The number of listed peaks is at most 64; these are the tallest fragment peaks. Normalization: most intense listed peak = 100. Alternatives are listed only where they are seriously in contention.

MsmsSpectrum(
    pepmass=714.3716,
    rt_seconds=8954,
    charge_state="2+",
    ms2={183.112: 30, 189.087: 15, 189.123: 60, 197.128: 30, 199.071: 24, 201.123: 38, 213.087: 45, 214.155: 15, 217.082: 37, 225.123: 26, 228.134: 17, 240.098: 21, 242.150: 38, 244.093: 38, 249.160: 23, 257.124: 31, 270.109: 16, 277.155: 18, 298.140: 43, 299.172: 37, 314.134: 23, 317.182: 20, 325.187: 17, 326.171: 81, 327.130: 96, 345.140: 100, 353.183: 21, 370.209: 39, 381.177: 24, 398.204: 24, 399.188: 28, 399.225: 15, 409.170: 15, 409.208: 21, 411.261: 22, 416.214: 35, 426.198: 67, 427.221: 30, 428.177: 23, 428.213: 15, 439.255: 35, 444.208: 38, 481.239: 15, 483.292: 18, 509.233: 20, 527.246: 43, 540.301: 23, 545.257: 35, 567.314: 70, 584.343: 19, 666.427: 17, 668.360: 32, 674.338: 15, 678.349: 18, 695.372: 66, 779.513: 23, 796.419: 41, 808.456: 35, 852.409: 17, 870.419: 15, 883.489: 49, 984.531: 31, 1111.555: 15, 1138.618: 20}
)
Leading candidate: GADTVTPDILQQLG
Confidence: 0.99
Molecular formula: C61H102N16O23
Theoretical neutral mass: 1426.7304 Da
Error: -1.2 ppm
Backbone bonds with an ion: 7 of 13
Source protein: Chlorophyllide reductase subunit Z (bchZ, Q8KAN1)
Protein positions: 455-468
Taxon: Chlorobaculum tepidum
Observed mass: 1426.729 Da
Residues whose order the peaks leave open: G1-D3, P7-I9, L10-Q11, L13-G14
Marked peaks: 189.12 y2, 244.09 b3, 299.17 y3-H2O, 314.13 int TPD, 317.18 y3, 326.17 int PDI, 327.13 b4-H2O, 345.14 b4, 370.21 int LQQ, 399.23 int TVTP, 416.21 a5, 426.20 b5-H2O, 427.22 int TPDI, 428.21 y4-NH3, 439.26 int PDIL, 444.21 b5, 483.29 int ILQQ, 527.25 b6-H2O, 545.26 b6, 567.31 int PDILQ, 695.37 int PDILQQ, 852.41 b9-H2O, 870.42 b9, 883.49 y8, 984.53 y9, 1111.56 b11

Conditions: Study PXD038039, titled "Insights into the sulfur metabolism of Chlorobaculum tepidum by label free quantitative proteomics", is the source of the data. The sample was sourced from Chlorobaculum tepidum TLS. Conditions of this sample: material: whole cell lysate; time: 40 hours post incubation. Protein cleavage by trypsin. For these spectra the fragmentation method was HCD.